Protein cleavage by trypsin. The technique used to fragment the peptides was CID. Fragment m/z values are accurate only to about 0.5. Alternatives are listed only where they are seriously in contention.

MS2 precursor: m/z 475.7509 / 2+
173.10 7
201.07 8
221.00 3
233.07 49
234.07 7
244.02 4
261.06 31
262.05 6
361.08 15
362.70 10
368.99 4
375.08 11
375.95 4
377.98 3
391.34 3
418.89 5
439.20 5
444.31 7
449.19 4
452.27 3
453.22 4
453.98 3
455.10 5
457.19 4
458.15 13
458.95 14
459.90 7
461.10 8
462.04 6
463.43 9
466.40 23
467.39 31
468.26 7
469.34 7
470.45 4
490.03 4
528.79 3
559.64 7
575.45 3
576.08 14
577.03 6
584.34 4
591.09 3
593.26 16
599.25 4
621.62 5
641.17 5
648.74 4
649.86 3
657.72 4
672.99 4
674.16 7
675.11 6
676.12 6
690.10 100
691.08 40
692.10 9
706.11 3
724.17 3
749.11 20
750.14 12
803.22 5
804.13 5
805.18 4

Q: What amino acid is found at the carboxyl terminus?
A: Lysine [K].

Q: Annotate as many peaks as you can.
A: 461.10: y4; 576.08: y5; 690.10: y6; 803.22: y7; 375.08: b3; 490.03: b4; 591.09: b5; 233.07: a2; 261.06: y2 or b2; 466.40: p-H2O^2+; 375.95: b3 isotope; 577.03: y5 isotope; 691.08: y6 isotope

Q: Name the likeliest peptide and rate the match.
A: FLNDTVNK - near certain, 98%

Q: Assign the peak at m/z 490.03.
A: Peak at m/z 490.03, assigned b4: the first 4 residues (FLND), charge 1+.

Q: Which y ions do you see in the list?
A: y4, y5, y6 and y7.

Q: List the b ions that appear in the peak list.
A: b3, b4 and b5.

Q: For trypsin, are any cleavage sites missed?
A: Count: 0.